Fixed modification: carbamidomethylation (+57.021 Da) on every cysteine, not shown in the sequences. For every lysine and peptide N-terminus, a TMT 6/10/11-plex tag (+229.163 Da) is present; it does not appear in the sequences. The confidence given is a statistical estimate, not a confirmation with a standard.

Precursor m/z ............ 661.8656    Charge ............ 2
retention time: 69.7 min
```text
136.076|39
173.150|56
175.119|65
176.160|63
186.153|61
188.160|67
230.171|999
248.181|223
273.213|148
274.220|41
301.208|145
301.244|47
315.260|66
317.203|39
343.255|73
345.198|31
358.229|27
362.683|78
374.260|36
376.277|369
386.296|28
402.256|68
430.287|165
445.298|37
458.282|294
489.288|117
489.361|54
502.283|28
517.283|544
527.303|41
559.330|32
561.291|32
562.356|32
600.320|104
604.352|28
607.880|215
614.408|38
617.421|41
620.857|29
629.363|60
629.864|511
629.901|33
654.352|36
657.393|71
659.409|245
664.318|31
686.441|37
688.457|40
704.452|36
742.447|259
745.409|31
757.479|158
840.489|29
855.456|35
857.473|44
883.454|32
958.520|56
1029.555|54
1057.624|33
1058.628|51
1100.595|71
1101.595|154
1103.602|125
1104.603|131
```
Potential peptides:
- ATDM[+15.9949]PWK - almost certain
Formula: C54[13C]8H97N11[15N]2O16S; Monoisotopic mass: 1321.7106 Da; Mass error: +4.6 ppm; Intensity explained: 54%; Bond coverage: 6 of 6; Protein: Serine/threonine-protein kinase MRCK alpha (Cdc42bpa, Q3UU96); Position in protein: 861-867; Organism: Mus musculus; Measured neutral mass: 1321.717 Da; Order taken from the database: none
Ion assignments: 376.277 is y1 | 562.356 is y2 | 659.409 is y3 | 301.208 is b1 | 402.256 is b2 | 517.283 is b3 | 664.318 is b4 | 742.447 is y4-CH4SO | 857.473 is y5-CH4SO | 958.520 is y6-CH4SO | 600.320 is b4-CH4SO | 883.454 is b6-CH4SO | 273.213 is a1 | 374.260 is a2 | 489.288 is a3 | 629.864 is precursor-CH4SO++ | 230.171 is whole tag

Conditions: The sample material stems from Mus musculus. Experimental condition: material: spinal cord, Triton X-100 insoluble fraction; extract: 0.5% Triton X-100 insoluble fraction. Protein digestion was performed with trypsin. The instrument was Orbitrap Fusion Lumos.